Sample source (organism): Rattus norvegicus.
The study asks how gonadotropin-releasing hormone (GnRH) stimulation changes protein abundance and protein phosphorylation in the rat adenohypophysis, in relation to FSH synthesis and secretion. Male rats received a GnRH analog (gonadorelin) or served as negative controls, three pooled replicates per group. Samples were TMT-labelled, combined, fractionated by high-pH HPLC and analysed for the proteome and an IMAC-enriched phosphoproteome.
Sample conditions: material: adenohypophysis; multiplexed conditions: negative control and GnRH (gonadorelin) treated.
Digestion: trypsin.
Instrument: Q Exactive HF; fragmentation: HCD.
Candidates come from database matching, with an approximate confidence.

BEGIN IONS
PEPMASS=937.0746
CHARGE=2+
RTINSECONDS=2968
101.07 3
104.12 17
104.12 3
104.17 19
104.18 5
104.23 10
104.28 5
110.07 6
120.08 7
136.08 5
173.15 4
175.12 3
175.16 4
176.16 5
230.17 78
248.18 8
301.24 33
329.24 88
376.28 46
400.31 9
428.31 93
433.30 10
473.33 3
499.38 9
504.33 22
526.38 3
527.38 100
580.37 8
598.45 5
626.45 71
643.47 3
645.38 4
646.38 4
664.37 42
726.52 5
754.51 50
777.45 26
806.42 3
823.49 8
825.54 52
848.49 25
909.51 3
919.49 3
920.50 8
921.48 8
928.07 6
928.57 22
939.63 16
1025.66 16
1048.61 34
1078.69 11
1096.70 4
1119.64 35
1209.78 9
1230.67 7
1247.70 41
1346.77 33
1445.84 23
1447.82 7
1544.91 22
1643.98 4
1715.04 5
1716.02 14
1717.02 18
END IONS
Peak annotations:
  376.28 y1 +K[TMT6plex]
  504.33 y2 +Q
  664.37 y3 +C[Carbamidomethyl]
  777.45 y4 +L
  848.49 y5 +A
  1048.61 y7 +IS
  1119.64 y8 +A
  1247.70 y9 +Q
  1346.77 y10 +V
  1445.84 y11 +V
  1544.91 y12 +V
  329.24 b1 +[TMT6plex]-V
  428.31 b2 +V
  527.38 b3 +V
  626.45 b4 +V
  754.51 b5 +Q
  825.54 b6 +A
  1025.66 b8 +IS
  1096.70 b9 +A
  1209.78 b10 +L
  1230.67 y9-17
  1078.69 b9-18
  301.24 a1
  400.31 a2
  499.38 a3
  598.45 a4
  928.07 precursor-18^2
  928.57 precursor-17^2
  101.07 imm(Q)
  230.17 tag ion
Putative peptide: [TMT6plex]-VVVVQAISALC[Carbamidomethyl]QK[TMT6plex] - 99%
Chemical formula: C78[13C]8H151N19[15N]2O22S; Calculated monoisotopic mass: 1872.1272 Da; Precursor error: +4.0 ppm; Cleavages seen: 11 of 12; Order not fixed by the main ion series: I7-S8